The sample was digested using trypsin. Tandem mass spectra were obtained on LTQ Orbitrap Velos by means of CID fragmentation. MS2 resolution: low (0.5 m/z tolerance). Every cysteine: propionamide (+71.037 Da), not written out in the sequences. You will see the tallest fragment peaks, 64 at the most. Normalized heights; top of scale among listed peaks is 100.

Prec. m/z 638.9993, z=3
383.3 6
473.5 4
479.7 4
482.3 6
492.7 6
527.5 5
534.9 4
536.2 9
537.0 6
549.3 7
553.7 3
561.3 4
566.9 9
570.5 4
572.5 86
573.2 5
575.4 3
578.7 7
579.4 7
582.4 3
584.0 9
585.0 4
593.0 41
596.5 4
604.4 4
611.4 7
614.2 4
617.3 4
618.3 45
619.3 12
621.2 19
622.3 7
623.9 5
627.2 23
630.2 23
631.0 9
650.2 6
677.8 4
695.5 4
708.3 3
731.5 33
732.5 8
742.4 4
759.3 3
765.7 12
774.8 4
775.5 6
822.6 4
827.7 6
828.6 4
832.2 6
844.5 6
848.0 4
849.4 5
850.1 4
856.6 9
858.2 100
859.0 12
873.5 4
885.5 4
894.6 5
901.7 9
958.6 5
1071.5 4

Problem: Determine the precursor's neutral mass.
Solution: (m/z − 1.00728) × 3 = 1913.976 Da.

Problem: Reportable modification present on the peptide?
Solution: No, none to report.

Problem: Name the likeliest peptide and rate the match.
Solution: ISPEKAEAMNILGEVEGK (0.99)

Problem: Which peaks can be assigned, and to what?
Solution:
* 858.2 = y_16^2+
* 572.5 = y_16^3+
* 618.3 = y_6
* 593.0 = b_11^2+
* 731.5 = y_7
* 619.3 = y_6 isotope
* 856.6 = b_16^2+
* 584.0 = b_11-H2O^2+
* 536.2 = b_10^2+ or y_10-H2O^2+
* 901.7 = y_17^2+
* 732.5 = y_7 isotope
* 844.5 = y_8
* 958.6 = y_9
* 1071.5 = b_10
* 561.3 = y_5
* 742.4 = b_14^2+

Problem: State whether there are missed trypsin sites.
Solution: Missed after K5; count 1.

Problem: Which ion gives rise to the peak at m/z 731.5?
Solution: Identity of m/z 731.5: y_7 - the last 7 residues (LGEVEGK), charge 1+.